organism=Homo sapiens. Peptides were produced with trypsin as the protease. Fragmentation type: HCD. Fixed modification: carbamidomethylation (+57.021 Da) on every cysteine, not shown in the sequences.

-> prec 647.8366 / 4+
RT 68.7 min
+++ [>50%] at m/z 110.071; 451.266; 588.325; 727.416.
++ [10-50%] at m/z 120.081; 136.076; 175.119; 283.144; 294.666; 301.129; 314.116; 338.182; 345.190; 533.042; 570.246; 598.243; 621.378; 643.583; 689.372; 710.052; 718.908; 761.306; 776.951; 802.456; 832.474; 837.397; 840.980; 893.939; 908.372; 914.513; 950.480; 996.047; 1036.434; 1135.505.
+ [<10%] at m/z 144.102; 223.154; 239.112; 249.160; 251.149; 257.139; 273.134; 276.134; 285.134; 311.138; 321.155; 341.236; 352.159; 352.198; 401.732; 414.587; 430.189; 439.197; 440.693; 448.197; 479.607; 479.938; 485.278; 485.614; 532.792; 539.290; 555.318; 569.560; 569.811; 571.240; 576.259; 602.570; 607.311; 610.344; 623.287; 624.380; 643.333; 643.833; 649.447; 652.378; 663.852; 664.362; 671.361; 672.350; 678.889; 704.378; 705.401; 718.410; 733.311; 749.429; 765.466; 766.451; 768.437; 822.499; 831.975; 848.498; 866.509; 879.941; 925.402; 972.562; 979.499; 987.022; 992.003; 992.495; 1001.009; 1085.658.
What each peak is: immonium H = 110.07, immonium F = 120.08, immonium Y = 136.08, y1+ = 175.12, internal HL-CO = 223.15, internal TH = 239.11, internal HL = 251.15, internal FH-CO = 257.14, internal HY-CO = 273.13, internal FQ = 276.13, internal YF-CO = 283.14, internal FH = 285.13, y4++ = 294.67, internal HY = 301.13, internal YF = 311.14, b3+ = 314.12, y2-NH3+ = 321.16, y2+ = 338.18, y5++ = 345.19, internal LTH = 352.20, y6++ = 401.73, y10+++ = 414.59, internal YFQ = 439.20, internal FHY = 448.20, y3+ = 451.27, y12+++ = 485.28, y12+++ 13C = 485.61, internal PDRLG = 539.29, y18++++ = 569.56, y18++++ 13C = 569.81, a5+ = 570.25, internal HYFQ = 576.26, y4+ = 588.33, b5+ = 598.24, y10++ = 621.38, precursor-H2O++++ = 643.33, precursor-NH3++++ = 643.58, precursor-NH3++++ 13C = 643.83, internal PDRLGI = 652.38, y16+++ = 664.36, y5-H2O+ = 671.36, y5-NH3+ = 672.35, y11++ = 678.89, y5+ = 689.37, y17+++ = 710.05, y12-H2O++ = 718.41, y12-NH3++ = 718.91, y12++ = 727.42, a6+ = 733.31, b6+ = 761.31, y13-NH3++ = 768.44, y13++ = 776.95, y6+ = 802.46, y14-H2O++ = 831.98, y14-NH3++ = 832.47, b14++ = 837.40, y14++ = 840.98, b15++ = 893.94, b7+ = 908.37, y15++ = 914.51, b16++ = 950.48, y8+ = 972.56, b17-H2O++ = 992.00, b17-NH3++ = 992.50, y16++ = 996.05, b17++ = 1001.01, b8+ = 1036.43, b9+ = 1135.51
Assignment: [Gln->pyro-Glu]-QAMFHYFQVPDRLGILTHLYR
Certainty: near certain
Runners-up: none found
Elemental formula: C122H178N32O29S; Share of listed intensity explained: 87%; Organism: Homo sapiens; Measured neutral mass: 2587.317 Da